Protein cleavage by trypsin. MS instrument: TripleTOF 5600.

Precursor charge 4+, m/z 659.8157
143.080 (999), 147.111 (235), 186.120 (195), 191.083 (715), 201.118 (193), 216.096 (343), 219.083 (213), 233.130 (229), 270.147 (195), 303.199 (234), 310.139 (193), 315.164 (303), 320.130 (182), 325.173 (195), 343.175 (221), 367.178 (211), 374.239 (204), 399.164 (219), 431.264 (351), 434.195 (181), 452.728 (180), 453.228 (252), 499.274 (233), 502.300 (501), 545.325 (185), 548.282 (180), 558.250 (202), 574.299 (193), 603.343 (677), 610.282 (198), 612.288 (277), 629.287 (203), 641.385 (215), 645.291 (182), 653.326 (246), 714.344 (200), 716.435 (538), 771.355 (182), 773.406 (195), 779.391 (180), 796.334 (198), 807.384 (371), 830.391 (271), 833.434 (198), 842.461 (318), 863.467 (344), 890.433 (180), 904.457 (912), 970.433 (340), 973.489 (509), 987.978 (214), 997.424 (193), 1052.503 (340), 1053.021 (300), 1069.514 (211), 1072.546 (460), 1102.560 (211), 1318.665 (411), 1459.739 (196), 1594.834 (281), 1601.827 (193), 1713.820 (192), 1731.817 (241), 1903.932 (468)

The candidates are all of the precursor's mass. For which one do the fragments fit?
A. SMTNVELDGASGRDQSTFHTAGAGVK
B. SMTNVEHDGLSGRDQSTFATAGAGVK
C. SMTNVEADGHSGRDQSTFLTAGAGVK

Answer: C
Matched b and y ions: 10 for A, 11 for B and 13 for C.

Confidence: near certain, 99%
Annotation: y1 147.11, y3 303.20, y4 374.24, y5 431.26, y6 502.30, y7 603.34, y8 716.44, y16 1594.83, y19 1903.93, y20++ 987.98, y21++ 1052.50, b2 219.08, b3 320.13, a2 191.08, TNV internal 315.16